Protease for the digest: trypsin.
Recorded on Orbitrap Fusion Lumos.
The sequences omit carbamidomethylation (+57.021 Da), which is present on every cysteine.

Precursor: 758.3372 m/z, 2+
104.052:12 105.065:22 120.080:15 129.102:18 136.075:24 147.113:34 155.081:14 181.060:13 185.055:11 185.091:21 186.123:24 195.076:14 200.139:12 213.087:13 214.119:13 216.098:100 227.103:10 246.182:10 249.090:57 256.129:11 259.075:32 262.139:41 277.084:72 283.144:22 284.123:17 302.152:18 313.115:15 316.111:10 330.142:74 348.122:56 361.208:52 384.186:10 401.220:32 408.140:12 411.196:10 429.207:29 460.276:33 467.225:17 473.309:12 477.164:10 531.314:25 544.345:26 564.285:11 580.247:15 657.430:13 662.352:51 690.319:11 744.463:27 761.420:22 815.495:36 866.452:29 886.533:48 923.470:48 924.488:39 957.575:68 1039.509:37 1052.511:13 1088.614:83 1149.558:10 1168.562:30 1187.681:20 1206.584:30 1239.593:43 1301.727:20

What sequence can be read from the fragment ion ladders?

The precursor ion at m/z 758.3372 carries charge 2+, so its neutral mass is 1514.660 Da.

The y-ion series, read from the C-terminus, with a start of 19.018 (water plus a proton):
y1 147.113: +128.095 = K
y2 262.139: +115.026 = D
y3 361.208: +99.069 = V
y4 460.276: +99.068 = V
y5 531.314: +71.038 = A
y6 662.352: +131.038 = M
y7 761.420: +99.068 = V
y8 924.488: +163.068 = Y
y9 1039.509: +115.021 = D
y10 1168.562: +129.053 = E
y11 1239.593: +71.031 = A
Step from the last y ion to MH+: 276.07 = a gap (could be E + M(+15.99), in either order)

Take a proton (1.007) as the start and read the b series from the N-terminus:
b2 277.084: +276.077 = a gap (could be E + M(+15.99), in either order)
b3 348.122: +71.038 = A
b4 477.164: +129.042 = E

Sequence with mass gaps: (276.077 Da)AEDYVMAVVDK.

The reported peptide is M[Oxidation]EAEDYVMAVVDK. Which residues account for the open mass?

276.077 Da is M[Oxidation]E, whose residues add up to 276.078.
The peptide's calculated mass is 1514.663 Da.

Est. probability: 0.99
Marked peaks:
- b2, 277.084
- a2, 249.090
- b3, 348.122
- y3, 361.208
- y6, 662.352
- y11, 1239.593
- y2, 262.139
- y8, 924.488
- y9, 1039.509
- y1, 147.113
- y4, 460.276
- int VMAV, 401.220
- b2-H2O, 259.075
- y10, 1168.562
- y5, 531.314
- Imm-Y, 136.075
- y7, 761.420
- y1-H2O, 129.102
- int VMA, 302.152
- b3-CH4SO, 284.123
- b2-CH4SO, 213.087
- Imm-M, 104.052
- int EDY, 408.140
- b4, 477.164
- int AED, 316.111